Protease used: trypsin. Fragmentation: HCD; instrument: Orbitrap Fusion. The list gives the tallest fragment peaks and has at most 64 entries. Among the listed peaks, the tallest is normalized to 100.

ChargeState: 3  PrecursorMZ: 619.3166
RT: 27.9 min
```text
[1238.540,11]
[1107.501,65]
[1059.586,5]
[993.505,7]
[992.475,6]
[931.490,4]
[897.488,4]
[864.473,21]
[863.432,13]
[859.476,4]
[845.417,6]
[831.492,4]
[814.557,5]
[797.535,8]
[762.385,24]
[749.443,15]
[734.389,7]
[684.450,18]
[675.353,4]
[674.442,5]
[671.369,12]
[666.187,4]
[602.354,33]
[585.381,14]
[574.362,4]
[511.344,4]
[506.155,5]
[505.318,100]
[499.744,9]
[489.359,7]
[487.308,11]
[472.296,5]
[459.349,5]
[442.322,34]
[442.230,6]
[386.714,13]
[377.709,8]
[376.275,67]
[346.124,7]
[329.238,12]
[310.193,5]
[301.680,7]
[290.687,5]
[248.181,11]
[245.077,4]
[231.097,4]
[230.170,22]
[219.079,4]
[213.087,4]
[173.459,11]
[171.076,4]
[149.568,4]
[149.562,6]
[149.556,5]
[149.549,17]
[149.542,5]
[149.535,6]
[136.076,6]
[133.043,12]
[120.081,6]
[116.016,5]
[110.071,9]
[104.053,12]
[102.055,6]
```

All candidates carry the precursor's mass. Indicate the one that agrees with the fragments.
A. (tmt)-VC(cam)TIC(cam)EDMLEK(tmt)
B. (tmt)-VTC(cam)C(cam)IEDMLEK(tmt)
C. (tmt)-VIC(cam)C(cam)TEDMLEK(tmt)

Candidate C. Matched b and y ions stand at 10 for A, 10 for B and 13 for C.

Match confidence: 99%
Assignments: 102.06 = imm(E), 104.05 = imm(M), 133.04 = imm(C(cam)), 213.09 = TE-18 internal, 230.17 = tag ion, 231.10 = TE internal, 245.08 = ED internal, 329.24 = b1, 346.12 = TED internal, 376.28 = y1, 442.32 = b2, 487.31 = y2-18, 505.32 = y2, 506.16 = C(cam)TED internal, 574.36 = a3, 602.35 = b3, 734.39 = a4, 749.44 = y4, 762.39 = b4, 845.42 = b5-18, 863.43 = b5, 864.47 = y5, 992.48 = b6, 993.51 = y6, 1107.50 = b7, 1238.54 = b8